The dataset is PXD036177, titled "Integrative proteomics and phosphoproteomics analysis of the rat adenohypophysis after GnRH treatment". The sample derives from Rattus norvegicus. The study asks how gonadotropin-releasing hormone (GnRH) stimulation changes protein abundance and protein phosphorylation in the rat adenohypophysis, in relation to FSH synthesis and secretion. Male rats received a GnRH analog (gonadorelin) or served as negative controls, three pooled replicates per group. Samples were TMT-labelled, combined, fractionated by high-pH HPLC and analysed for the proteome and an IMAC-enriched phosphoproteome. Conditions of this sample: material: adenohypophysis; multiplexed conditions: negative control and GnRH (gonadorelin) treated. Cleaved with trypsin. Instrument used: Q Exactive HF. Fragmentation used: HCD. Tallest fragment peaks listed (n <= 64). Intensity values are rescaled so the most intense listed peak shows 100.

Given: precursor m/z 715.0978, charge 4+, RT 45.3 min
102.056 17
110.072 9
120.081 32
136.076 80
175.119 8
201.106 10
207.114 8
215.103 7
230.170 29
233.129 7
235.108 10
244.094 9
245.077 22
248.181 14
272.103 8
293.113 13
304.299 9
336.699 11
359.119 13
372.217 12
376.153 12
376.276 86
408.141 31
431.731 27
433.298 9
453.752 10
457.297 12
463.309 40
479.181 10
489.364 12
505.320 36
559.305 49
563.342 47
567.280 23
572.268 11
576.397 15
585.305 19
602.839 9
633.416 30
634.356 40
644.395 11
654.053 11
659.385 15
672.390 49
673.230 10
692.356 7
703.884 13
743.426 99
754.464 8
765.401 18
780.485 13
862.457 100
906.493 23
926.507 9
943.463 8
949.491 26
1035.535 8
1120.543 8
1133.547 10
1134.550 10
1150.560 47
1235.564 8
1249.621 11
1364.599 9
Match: [TMT6plex]-TNNIAYEDVVGGEDW[Oxidation]SPMEEK[TMT6plex] (99%)
Monoisotopic mass: 2856.3530 Da
Error: +3.2 ppm
Share of listed intensity explained: 65%
Neutral mass: 2856.362 Da
Order not fixed by the main ion series: T1-N3, V10-W15
Peak labels:
ion	m/z
y1	376.276
y2	505.320
y3	634.356
y4	765.401
y5	862.457
y5++	431.731
y6	949.491
b3	559.305
b4	672.390
b5	743.426
b6	906.493
b7	1035.535
b8	1150.560
b9	1249.621
y7-H2O++	567.280
a4	644.395
int. AY-CO	207.114
int. DV	215.103
int. AY	235.108
int. GGE	244.094
int. ED	245.077
int. YE	293.113
int. GGED	359.119
int. YED	408.141
int. AYED	479.181
imm. E	102.056
imm. Y	136.076
whole tag	230.170